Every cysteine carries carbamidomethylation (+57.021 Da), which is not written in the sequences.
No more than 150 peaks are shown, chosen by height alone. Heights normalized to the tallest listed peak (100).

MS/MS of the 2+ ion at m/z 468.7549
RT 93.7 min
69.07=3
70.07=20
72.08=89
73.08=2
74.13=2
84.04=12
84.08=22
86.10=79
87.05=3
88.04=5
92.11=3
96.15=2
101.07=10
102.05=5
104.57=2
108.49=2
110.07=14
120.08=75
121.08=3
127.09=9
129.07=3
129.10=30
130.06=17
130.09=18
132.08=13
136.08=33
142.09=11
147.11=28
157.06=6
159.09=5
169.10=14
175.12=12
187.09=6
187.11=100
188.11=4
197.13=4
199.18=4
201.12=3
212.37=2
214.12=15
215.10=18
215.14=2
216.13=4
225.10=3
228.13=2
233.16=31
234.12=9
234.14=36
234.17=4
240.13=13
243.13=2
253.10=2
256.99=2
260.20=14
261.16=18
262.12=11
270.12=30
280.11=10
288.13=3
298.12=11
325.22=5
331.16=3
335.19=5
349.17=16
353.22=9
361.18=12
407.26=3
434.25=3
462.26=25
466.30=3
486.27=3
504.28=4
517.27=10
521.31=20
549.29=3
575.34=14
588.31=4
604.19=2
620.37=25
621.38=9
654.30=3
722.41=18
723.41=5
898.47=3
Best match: DVFILDSK [0.99]
Calculated monoisotopic mass: 935.4964 Da
Precursor error: -1.2 ppm
Share of listed intensity explained: 58%
Cleavages seen: 6 of 7
Protein match: Severin,Gelsolin-like protein 2,Gelsolin-like protein 1 (MEDL_30708, A0A8S3SJC9)
Observed mass: 935.495 Da
Peak labels: 147.11 y1, 234.14 y2, 349.17 y3, 462.26 y4, 575.34 y5, 722.41 y6, 215.10 b2, 129.10 y1-H2O, 130.09 y1-NH3, 216.13 y2-H2O, 331.16 y3-H2O, 88.04 a1, 187.11 a2, 233.16 FI-CO internal, 261.16 FI internal, 72.08 immonium V, 84.08 immonium K-NH3, 86.10 immonium L/I, 120.08 immonium F, 73.08 immonium V 13C, 121.08 immonium F 13C, 188.11 a2 13C, 234.17 FI-CO internal 13C, 723.41 y6 13C

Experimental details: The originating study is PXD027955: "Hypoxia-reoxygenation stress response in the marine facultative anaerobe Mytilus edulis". Organism of origin: Mytilus edulis. Recorded for this sample: material: digestive gland mitochondria; extract: phosphoprotein enrichment; treatment: hypoxia-reoxygenation (10 min anoxia, 15 min reoxygenation). Enzyme used for proteolysis: trypsin. Data acquired on Q Exactive.